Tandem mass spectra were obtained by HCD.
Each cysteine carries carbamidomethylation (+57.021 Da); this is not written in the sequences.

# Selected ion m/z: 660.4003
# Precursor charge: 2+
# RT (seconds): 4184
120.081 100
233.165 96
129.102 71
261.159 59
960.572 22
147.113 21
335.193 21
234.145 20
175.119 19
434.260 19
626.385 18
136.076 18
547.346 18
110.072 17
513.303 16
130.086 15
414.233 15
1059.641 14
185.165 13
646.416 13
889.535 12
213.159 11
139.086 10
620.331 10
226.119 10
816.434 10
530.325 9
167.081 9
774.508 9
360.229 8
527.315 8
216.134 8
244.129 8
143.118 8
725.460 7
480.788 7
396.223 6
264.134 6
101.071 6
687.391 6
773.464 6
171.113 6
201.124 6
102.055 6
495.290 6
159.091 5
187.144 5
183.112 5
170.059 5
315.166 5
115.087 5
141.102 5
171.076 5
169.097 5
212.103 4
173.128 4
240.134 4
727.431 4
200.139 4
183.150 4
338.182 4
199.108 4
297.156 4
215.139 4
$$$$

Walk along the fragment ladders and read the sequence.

Precursor m/z 660.4003 at 2+ works out to 1318.786 Da neutral mass.

Take water plus a proton (19.018) as the start and read the y series from the C-terminus:
y1 147.113: +128.095 = K
y2 234.145: +87.032 = S
y3 335.193: +101.048 = T
y4 434.260: +99.067 = V
y5 547.346: +113.086 = L/I
y6 646.416: +99.070 = V
y7 774.508: +128.092 = K
y8 889.535: +115.027 = D
y9 960.572: +71.037 = A
y10 1059.641: +99.069 = V
End of the y ladder to MH+: 260.15 = a gap that fits F + L/I (order open)

Stepping through the b ions from the N-terminus, beginning from a proton (1.007):
b2 261.159: +260.152 = a gap that fits F + L/I (order open)
b3 360.229: +99.070 = V

Combined: <gap 260.152>VADKVLVTSK. These steps give only the mass of each gap. Read L as L or I.

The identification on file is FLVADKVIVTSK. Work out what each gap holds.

FL accounts for the 260.152 gap (calc. 260.152).
Total: 1318.786 Da calculated, 1318.786 Da from the precursor.

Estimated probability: 99%
Peaks accounted for: 147.113 = y1 +K; 234.145 = y2 +S; 335.193 = y3 +T; 434.260 = y4 +V; 547.346 = y5 +I; 646.416 = y6 +V; 774.508 = y7 +K; 889.535 = y8 +D; 960.572 = y9 +A; 480.788 = y9^2; 1059.641 = y10 +V; 530.325 = y10^2; 261.159 = b2 +FL; 360.229 = b3 +V; 129.102 = y1-H2O; 130.086 = y1-NH3; 216.134 = y2-H2O; 233.165 = a2; 143.118 = VA-CO internal; 171.113 = VA internal; 173.128 = VT-CO internal; 183.112 = VT-H2O internal; 185.165 = LV-CO internal; 201.124 = VT internal; 213.159 = LV internal; 244.129 = DK internal; 315.166 = ADK internal; 414.233 = VADK internal; 120.081 = imm F